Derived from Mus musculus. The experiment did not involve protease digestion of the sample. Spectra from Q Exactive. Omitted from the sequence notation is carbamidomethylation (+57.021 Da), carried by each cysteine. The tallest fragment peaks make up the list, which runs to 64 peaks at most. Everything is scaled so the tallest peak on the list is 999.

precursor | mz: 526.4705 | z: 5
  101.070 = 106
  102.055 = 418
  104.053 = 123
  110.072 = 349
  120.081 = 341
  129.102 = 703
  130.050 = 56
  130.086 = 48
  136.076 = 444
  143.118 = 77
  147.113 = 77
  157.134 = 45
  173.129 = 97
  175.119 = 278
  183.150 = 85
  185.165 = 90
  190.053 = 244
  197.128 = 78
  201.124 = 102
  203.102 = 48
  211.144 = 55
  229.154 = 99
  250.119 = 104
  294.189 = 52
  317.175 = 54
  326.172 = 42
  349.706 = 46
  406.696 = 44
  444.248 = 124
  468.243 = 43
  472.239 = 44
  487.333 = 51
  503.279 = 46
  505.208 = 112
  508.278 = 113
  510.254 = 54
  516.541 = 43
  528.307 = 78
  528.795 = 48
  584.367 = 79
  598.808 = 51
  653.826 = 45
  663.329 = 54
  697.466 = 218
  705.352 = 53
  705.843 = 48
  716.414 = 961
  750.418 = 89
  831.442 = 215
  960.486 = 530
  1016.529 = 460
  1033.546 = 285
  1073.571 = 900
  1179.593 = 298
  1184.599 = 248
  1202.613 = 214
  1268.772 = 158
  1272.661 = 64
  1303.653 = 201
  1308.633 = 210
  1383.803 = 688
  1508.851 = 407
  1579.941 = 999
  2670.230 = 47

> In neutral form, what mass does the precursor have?
M = (m/z − 1.00728) × 5 = 2627.316 Da.

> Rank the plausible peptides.
1. QLQRQLHEYETELEDERKQR [0.99]

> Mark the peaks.
175.119 (y1); 294.189 (y4++); 716.414 (y5); 831.442 (y6); 960.486 (y7); 1073.571 (y8); 1202.613 (y9); 1303.653 (y10); 1033.546 (b8); 598.808 (b9++); 663.329 (b10++); 349.706 (y5-H2O++); 472.239 (y7-NH3++); 1184.599 (y9-H2O); 750.418 (b6-NH3); 444.248 (b7-NH3++); 1016.529 (b8-NH3); 508.278 (b8-H2O++); 1179.593 (b9-NH3); 1308.633 (b10-NH3); 705.352 (b11-NH3++); 101.070 (a1); 102.055 (imm E); 110.072 (imm H); 136.076 (imm Y)

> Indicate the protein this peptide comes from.
Myosin-11 (Myh11, O08638), residues 1593 to 1612.

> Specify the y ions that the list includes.
y1, y4, y5, y6, y7, y8, y9 and y10.